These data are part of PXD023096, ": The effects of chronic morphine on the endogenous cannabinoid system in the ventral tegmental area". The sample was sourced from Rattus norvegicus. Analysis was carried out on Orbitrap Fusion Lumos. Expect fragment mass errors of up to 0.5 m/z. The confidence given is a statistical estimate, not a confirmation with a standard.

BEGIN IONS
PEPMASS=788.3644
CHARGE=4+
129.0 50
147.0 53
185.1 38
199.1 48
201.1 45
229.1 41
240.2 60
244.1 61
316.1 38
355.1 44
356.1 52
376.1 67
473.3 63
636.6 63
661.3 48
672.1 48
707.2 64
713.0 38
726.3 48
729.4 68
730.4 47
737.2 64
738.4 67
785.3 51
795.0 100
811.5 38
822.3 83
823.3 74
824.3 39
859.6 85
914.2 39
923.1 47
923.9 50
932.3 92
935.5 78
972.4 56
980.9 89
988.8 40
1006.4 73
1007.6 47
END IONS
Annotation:
147.0	y1 +K
376.1	y3 +TQ
707.2	y6 +AEM
822.3	y7 +D
935.5	y8 +L
1006.4	y9 +A
473.3	b4
738.4	b14++
795.0	b15++ +I
859.6	b16++ +E
980.9	b18++ +QD
726.3	b7-H3PO4
229.1	a2
316.1	a3
129.0	y1-H2O or b2++
1007.6	y9 isotope
Best hit: KKSEPSS[Phospho]PDHGSSAIEQDLAALDAEMTQK (prob. 60%); else KKSEPS[Phospho]SPDHGSSAIEQDLAALDAEMTQK (prob. 15%); else KKSEPSSPDHGS[Phospho]SAIEQDLAALDAEMTQK (prob. 10%); else KKSEPSSPDHGSS[Phospho]AIEQDLAALDAEMTQK (prob. 5%)
Too few site-determining ions to place the modification firmly.
Source protein: 1-phosphatidylinositol 4,5-bisphosphate phosphodiesterase beta-1 (Plcb1, P10687)
Protein positions: 976-1004